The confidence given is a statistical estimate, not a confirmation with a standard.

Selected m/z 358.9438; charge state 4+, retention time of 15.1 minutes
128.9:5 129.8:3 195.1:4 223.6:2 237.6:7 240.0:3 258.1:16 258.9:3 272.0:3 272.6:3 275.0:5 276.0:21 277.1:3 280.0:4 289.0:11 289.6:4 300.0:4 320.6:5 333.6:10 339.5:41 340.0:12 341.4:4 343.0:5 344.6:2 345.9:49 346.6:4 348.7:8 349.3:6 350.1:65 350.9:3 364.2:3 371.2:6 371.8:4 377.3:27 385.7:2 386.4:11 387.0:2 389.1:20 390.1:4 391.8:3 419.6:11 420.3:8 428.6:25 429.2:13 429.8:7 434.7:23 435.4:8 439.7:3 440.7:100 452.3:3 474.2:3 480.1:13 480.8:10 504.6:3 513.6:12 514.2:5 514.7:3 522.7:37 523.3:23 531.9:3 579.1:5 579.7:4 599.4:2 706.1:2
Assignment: LKECCEKPLLEK
Assignment confidence: near certain
Mods: none
Calculated monoisotopic mass: 1431.7466 Da
Precursor mass error: -0.3 ppm
Share of listed intensity explained: 34%
Bonds covered: 7 of 11
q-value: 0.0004
Species: Homo sapiens
Order not shown by the fragments: K2-E3, E6-K7, P8-L9, E11-K12
Peak labels: 276.0 -> y2, 389.1 -> y3, 599.4 -> y5, 428.6 -> y7++, 480.1 -> y8++, 531.9 -> y9++, 440.7 -> y11+++, 474.2 -> b4, 522.7 -> b9++, 258.1 -> y2-H2O, 390.1 -> y3 13C

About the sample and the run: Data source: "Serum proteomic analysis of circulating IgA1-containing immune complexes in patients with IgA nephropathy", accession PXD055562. Sample species: Homo sapiens. Protein cleavage by trypsin. Instrument used: LTQ Orbitrap Velos. Fragment masses are of low resolution, good to about 0.5 m/z.